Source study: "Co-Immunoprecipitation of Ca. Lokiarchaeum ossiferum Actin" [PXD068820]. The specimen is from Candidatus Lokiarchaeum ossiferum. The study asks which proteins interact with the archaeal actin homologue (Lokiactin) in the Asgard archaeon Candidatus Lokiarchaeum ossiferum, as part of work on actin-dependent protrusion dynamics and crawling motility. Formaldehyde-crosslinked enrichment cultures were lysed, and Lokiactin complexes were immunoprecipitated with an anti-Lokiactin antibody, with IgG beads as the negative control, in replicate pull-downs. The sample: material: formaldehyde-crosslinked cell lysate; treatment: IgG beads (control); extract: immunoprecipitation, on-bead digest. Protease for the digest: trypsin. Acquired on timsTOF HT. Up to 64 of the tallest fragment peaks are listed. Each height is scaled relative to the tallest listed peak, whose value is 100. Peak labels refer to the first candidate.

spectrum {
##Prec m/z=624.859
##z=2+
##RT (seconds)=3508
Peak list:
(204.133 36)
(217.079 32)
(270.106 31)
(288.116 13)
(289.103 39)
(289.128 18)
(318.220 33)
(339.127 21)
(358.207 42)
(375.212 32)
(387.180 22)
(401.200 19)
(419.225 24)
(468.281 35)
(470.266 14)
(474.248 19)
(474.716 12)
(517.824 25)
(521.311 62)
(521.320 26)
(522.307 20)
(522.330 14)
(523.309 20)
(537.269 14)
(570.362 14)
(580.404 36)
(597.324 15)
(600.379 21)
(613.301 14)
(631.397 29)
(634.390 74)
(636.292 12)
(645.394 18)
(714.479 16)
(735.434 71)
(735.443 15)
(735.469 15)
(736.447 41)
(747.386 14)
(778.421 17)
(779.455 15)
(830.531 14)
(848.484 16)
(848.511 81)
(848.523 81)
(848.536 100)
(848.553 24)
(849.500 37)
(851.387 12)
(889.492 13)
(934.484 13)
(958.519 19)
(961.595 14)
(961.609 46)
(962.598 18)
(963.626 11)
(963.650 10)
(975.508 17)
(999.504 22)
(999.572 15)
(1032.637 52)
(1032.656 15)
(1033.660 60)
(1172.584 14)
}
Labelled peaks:
- 204.133: y2+
- 521.311: y5+
- 634.390: y6+
- 735.443: y7+
- 848.523: y8+
- 961.609: y9+
- 1032.637: y10+
- 217.079: b2+
- 288.116: b3+
- 401.200: b4+
- 270.106: b3-H2O+
- 597.324: b6-H2O+
- 419.225: int(TLGF)
Interpretation: SEAILTLGFLGK
Chance of being right: 99%
Alternatives: n/a
Intensity explained: 28%; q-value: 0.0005; Protein match: HEAT repeat domain-containing protein (NEF87_002451, A0ABY6HRN5); Position in protein: 836-847; Species: Candidatus Lokiarchaeum; Stretches of unproven order: S1-E2, G8-L10, G11-K12